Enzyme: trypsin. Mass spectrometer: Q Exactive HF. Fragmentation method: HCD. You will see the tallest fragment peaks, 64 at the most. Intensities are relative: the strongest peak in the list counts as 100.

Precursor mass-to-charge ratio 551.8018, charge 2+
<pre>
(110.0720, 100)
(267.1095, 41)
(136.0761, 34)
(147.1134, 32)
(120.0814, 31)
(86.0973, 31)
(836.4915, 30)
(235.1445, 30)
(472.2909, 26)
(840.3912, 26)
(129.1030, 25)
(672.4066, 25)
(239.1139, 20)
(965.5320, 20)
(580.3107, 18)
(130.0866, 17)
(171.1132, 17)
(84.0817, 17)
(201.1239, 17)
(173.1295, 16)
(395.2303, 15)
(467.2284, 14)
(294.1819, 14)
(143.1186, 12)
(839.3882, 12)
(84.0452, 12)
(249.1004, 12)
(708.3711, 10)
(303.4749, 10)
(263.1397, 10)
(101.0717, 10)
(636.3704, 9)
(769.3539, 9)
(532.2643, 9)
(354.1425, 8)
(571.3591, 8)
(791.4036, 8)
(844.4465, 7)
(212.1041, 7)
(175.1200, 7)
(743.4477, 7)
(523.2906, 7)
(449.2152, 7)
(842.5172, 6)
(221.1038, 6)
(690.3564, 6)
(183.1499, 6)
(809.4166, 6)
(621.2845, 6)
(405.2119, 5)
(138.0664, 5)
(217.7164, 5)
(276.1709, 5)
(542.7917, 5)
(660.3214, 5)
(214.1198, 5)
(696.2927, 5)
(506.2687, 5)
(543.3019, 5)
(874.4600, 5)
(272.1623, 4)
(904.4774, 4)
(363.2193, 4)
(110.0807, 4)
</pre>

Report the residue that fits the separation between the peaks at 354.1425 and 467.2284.
The residue mass of leucine or isoleucine (L/I) is 113.0841, which matches the gap of 113.0859.

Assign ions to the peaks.
- y1, 147.1134
- y2, 294.1819
- y3, 395.2303
- y4, 523.2906
- y5, 636.3704
- y7, 836.4915
- y8, 965.5320
- b2, 267.1095
- b3, 354.1425
- b4, 467.2284
- b5, 580.3107
- b6, 708.3711
- b7, 809.4166
- b7^2+, 405.2119
- y1-H2O, 129.1030
- y1-NH3, 130.0866
- y2-H2O, 276.1709
- b2-H2O, 249.1004
- b4-H2O, 449.2152
- b6-H2O, 690.3564
- b7-H2O, 791.4036
- a2, 239.1139
- prec-H2O^2+, 542.7917
- int SI-CO, 173.1295
- int SI, 201.1239
- Imm-E-H2O, 84.0452
- Imm-K-NH3, 84.0817
- Imm-L/I, 86.0973
- Imm-Q, 101.0717
- Imm-H, 110.0720
- Imm-F, 120.0814

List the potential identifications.
1) HESIIQTFK	very likely

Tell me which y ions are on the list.
y1, y2, y3, y4, y5, y7 and y8.

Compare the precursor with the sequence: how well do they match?
Theoretical m/z = 551.7982, thus error = +6.5 ppm.

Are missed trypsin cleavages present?
No missed sites.

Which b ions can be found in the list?
b2, b3, b4, b5, b6 and b7.